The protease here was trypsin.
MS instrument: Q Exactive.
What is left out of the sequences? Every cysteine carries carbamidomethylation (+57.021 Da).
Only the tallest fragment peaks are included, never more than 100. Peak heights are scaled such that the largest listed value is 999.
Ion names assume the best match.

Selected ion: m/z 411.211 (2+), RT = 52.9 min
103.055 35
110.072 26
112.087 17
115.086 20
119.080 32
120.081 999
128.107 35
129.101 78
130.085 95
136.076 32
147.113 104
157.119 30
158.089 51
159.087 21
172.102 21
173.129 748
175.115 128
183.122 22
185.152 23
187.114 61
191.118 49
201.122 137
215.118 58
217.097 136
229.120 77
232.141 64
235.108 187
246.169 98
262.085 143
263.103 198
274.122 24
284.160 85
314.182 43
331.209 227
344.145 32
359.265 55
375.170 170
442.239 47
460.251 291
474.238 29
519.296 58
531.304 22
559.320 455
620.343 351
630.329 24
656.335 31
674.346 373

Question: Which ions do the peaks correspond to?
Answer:
mz,ion
232.141,y2+
331.209,y3+
460.251,y4+
559.320,y5+
674.346,y6+
263.103,b2+
314.182,y3-NH3+
442.239,y4-H2O+
656.335,y6-H2O+
235.108,a2+
201.122,internal-VE-CO
229.120,internal-VE
344.145,internal-DVE
112.087,imm(R-NH3)
120.081,imm(F)

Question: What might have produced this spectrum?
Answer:
1. FDVEVGR | 0.99

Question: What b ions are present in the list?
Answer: b2.